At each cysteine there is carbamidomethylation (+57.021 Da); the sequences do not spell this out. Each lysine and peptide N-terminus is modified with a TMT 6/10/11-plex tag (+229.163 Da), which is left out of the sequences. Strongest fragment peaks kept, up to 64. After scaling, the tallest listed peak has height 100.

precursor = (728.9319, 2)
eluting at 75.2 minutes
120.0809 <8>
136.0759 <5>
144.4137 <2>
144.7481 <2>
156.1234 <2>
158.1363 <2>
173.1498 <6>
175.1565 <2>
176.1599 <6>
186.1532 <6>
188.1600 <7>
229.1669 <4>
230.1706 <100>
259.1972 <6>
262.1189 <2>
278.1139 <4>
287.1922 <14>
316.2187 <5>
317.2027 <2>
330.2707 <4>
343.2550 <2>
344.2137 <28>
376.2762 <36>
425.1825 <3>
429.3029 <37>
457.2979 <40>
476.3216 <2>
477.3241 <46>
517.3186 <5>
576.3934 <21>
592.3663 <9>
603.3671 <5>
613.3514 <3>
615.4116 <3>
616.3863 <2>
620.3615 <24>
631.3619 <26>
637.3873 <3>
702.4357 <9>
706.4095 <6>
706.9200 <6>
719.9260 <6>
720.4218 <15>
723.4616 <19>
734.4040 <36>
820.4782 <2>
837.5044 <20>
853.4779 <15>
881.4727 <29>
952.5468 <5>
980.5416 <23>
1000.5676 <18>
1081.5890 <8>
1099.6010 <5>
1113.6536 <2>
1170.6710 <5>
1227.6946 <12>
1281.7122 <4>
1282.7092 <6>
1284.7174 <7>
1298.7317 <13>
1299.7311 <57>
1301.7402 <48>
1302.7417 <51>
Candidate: GGIYNFVTK [high]
Chemical formula: C63[13C]8H111N13[15N]2O17; Mass error: +0.1 ppm; Matched intensity: 65%; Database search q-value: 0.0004; From protein: Iron-regulated ABC transporter membrane component SufB (Synpcc7942_1735, Q31MF4); Location: 279-287; Measured neutral mass: 1455.849 Da
Labelled peaks:
376.2762: y1
477.3241: y2
576.3934: y3
723.4616: y4
837.5044: y5
1000.5676: y6
1113.6536: y7
1170.6710: y8
287.1922: b1
344.2137: b2
457.2979: b3
620.3615: b4
734.4040: b5
881.4727: b6
980.5416: b7
1081.5890: b8
820.4782: y5-NH3
259.1972: a1
316.2187: a2
429.3029: a3
592.3663: a4
706.4095: a5
853.4779: a6
952.5468: a7
719.9260: precursor-H2O++
720.4218: precursor-NH3++
262.1189: internal NF
278.1139: internal YN
425.1825: internal YNF
120.0809: imm. F
136.0759: imm. Y
230.1706: intact tag

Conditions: The sample was obtained from Synechococcus elongatus PCC 7942 = FACHB-805. Enzyme: trypsin. Mass spectrometer Orbitrap Fusion Lumos, fragmentation HCD.